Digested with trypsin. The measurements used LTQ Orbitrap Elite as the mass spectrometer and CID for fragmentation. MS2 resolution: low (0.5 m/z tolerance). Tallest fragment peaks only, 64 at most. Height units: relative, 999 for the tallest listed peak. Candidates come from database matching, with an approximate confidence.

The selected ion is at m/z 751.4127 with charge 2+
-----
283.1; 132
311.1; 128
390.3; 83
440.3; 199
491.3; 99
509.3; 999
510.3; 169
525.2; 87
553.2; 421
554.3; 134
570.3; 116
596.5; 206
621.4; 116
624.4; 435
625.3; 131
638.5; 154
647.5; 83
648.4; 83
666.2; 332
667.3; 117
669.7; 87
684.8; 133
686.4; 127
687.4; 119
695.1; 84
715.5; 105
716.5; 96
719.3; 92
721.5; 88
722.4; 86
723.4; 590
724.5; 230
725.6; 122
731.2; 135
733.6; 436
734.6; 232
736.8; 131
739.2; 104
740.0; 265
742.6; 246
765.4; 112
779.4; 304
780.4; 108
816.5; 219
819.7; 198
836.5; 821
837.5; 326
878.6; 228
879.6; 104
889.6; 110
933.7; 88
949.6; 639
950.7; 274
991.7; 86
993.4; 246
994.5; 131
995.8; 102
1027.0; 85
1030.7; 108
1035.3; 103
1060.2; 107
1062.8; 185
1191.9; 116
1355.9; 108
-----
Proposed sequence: YFEIILVDPQHK
How sure: strong, 90%
Modifications: none
Formula: C72H108N16O19
Theoretical neutral mass: 1500.7977 Da
Precursor error: +8.8 ppm
Explained intensity: 66%
Cleavages seen: 8 of 11
Stretches of unproven order: Y1-F2, P9-H11
Annotation:
509.3	y4
624.4	y5
723.4	y6
836.5	y7
949.6	y8
1062.8	y9
1191.9	y10
596.5	y10^2
311.1	b2
440.3	b3
553.2	b4
666.2	b5
779.4	b6
878.6	b7
993.4	b8
1355.9	b11
491.3	y4-H2O
283.1	a2
525.2	a4
638.5	a5
742.6	precursor-H2O^2
510.3	y4 M+1
554.3	b4 M+1
625.3	y5 M+1
667.3	b5 M+1
724.5	y6 M+1
780.4	b6 M+1
837.5	y7 M+1
879.6	b7 M+1
950.7	y8 M+1
994.5	b8 M+1